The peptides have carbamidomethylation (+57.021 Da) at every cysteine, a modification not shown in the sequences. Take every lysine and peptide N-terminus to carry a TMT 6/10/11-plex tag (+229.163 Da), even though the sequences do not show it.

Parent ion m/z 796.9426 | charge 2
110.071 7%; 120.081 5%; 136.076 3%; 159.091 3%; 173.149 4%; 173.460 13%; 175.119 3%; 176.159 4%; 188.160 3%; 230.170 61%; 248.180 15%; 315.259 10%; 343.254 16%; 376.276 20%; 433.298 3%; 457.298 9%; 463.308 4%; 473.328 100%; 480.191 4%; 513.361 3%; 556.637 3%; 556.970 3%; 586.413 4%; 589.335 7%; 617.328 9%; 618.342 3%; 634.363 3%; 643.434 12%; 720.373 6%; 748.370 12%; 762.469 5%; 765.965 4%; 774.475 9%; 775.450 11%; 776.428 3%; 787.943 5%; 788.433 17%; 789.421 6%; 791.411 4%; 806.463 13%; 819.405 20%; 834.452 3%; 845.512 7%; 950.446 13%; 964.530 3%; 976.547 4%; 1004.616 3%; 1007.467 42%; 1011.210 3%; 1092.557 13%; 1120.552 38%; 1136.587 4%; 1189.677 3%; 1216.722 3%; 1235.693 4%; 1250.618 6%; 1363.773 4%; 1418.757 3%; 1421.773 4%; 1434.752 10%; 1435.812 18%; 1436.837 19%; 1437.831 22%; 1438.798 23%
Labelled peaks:
230.170  whole tag
315.259  a_1
343.254  b_1
376.276  y_1
457.298  b_2
473.328  y_2
586.413  y_3
589.335  a_3
617.328  b_3
643.434  y_4
720.373  a_4
748.370  b_4
774.475  y_5
788.433  parent-NH3++
791.411  a_5
819.405  b_5
845.512  y_6
950.446  b_6
976.547  y_7
1007.467  b_7
1092.557  a_8
1120.552  b_8
1136.587  y_8
1250.618  y_9
ID: LNCMAMGIPK, 99%
Modifications: only the fixed ones
Elemental formula: C63[13C]8H123N15[15N]2O17S3
Precursor error: +3.3 ppm
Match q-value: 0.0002
Protein's organism: Homo sapiens

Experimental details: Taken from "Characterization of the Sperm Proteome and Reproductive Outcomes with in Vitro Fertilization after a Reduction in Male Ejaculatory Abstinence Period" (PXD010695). Sample origin: Homo sapiens. Conditions of this sample: material: sperm from semen; clinical group: normal. Cleavage enzyme: trypsin. Instrument: Orbitrap Fusion; fragmentation: HCD.